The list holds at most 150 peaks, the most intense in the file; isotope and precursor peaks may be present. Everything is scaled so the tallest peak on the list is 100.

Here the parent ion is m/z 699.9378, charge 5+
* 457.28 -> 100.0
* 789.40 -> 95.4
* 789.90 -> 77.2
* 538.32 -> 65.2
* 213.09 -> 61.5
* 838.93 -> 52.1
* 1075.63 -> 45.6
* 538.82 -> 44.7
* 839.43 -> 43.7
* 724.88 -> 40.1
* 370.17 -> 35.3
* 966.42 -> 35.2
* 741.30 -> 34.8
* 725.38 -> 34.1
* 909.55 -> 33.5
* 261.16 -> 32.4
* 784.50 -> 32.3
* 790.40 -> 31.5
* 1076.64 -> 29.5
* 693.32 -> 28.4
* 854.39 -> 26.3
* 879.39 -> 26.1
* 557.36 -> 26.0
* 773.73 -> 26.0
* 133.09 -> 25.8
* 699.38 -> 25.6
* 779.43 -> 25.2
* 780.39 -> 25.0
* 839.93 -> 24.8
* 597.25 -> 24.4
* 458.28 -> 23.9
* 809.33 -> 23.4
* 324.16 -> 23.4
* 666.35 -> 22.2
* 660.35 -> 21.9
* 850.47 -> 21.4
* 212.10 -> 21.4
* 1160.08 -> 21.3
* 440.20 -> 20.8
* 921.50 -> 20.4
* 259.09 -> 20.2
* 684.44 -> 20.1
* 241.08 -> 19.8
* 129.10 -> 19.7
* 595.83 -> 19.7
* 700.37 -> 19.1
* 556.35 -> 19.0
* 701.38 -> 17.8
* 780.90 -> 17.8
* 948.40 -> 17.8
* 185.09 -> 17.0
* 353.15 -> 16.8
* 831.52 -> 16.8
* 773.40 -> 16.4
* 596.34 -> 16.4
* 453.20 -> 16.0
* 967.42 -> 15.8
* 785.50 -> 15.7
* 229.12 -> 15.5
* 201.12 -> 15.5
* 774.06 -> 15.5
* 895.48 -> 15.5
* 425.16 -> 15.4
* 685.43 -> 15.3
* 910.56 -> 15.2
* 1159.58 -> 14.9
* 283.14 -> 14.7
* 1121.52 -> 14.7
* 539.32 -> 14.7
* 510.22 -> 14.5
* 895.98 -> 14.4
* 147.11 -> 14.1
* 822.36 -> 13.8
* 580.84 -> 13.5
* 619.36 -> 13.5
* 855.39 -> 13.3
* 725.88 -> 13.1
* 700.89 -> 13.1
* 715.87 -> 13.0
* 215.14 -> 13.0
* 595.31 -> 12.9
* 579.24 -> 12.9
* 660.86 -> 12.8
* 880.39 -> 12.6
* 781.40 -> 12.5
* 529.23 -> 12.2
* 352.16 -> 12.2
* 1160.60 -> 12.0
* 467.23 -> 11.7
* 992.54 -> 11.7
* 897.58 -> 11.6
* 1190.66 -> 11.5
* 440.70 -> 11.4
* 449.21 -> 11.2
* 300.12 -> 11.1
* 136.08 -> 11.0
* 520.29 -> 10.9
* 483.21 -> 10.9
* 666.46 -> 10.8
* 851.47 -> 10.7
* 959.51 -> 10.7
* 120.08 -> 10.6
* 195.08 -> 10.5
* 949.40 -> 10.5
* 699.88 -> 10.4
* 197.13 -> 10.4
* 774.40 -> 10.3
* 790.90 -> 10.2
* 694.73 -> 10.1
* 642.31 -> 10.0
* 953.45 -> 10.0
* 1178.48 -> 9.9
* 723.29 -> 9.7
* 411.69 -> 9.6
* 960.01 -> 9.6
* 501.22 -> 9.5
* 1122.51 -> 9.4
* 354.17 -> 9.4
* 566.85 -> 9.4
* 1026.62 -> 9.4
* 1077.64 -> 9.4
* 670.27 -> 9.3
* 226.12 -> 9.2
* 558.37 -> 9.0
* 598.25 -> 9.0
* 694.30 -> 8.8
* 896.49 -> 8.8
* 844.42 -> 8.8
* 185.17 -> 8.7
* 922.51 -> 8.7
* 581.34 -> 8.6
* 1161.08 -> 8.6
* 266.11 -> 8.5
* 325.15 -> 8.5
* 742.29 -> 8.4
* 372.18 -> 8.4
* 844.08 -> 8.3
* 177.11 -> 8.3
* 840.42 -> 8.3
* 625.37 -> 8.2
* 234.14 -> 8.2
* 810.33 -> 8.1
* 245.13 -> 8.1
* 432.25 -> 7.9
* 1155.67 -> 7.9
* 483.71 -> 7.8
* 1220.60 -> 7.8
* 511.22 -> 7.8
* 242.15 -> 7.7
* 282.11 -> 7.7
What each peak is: y1 +K 147.11 | y2 +N 261.16 | y4 +PV 457.28 | y5 +V 556.35 | y6 +K 684.44 | y7 +F 831.52 | y9 +PF 1075.63 | y9 2+ 538.32 | y10 +D 1190.66 | y10 2+ 595.83 | y11 2+ +E 660.35 | y12 2+ +E 724.88 | y13 2+ +E 789.40 | y14 2+ +V 838.93 | y17 2+ +GAL 959.51 | y21 2+ 1159.58 | y21 3+ 773.40 | y23 3+ +PD 844.08 | b2 +NP 212.10 | b3 +A 283.14 | b4 +S 370.17 | b5 +P 467.23 | b7 +PE 693.32 | b8 +E 822.36 | b9 +G 879.39 | b10 +S 966.42 | y1-H2O 129.10 | y12-H2O 2+ 715.87 | y13-H2O 2+ 780.39 | b2-NH3 195.08 | b3-NH3 266.11 | b4-H2O 352.16 | b4-NH3 353.15 | b5-H2O 449.21 | b10-H2O 948.40 | SP internal 185.09 | VP internal 197.13 | VE-CO internal 201.12 | PD internal 213.09 | VE internal 229.12 | EE-H2O internal 241.08 | GAL internal 242.15 | PF internal 245.13 | EE internal 259.09 | SPD-H2O internal 282.11 | SPD internal 300.12 | PPE internal 324.16 | PDPD internal 425.16 | PPEE internal 453.20 | PPEEG internal 510.22 | PFFK internal 520.29 | PDSTGA internal 529.23 | PPEEGS internal 597.25 | PFFKV internal 619.36 | Imm-F 120.08 | y4 M+1 458.28 | PPEEG internal M+1 511.22 | y9 2+ M+1 538.82 | y9 2+ M+2 539.32 | y10 2+ M+1 596.34 | PPEEGS internal M+1 598.25 | y12 2+ M+1 725.38 | y12 2+ M+2 725.88 | y21 3+ M+1 773.73 | y21 3+ M+2 774.06 | y13-H2O 2+ M+1 780.90 | y13-H2O 2+ M+2 781.40 | y13 2+ M+1 789.90 | y13 2+ M+2 790.40 | y13 2+ M+3 790.90 | y14 2+ M+1 839.43 | y14 2+ M+2 839.93 | y23 3+ M+1 844.42 | b9 M+1 880.39 | b10-H2O M+1 949.40 | y17 2+ M+1 960.01 | b10 M+1 967.42 | y9 M+1 1076.64 | y9 M+2 1077.64 | y21 2+ M+1 1160.08
Best candidate: NPASPPEEGSPDPDSTGALVEEEDPFFKVPVNK 95%
Modifications: none
Molecular formula: C154H231N37O56
Monoisotopic mass: 3494.6365 Da
Precursor mass error: +4.6 ppm
Intensity explained: 65%
Bonds covered: 22 of 32
Protein's organism: Homo sapiens
Neutral mass: 3494.653 Da

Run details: The sample was sourced from Homo sapiens. The experiment used HCD for fragmentation.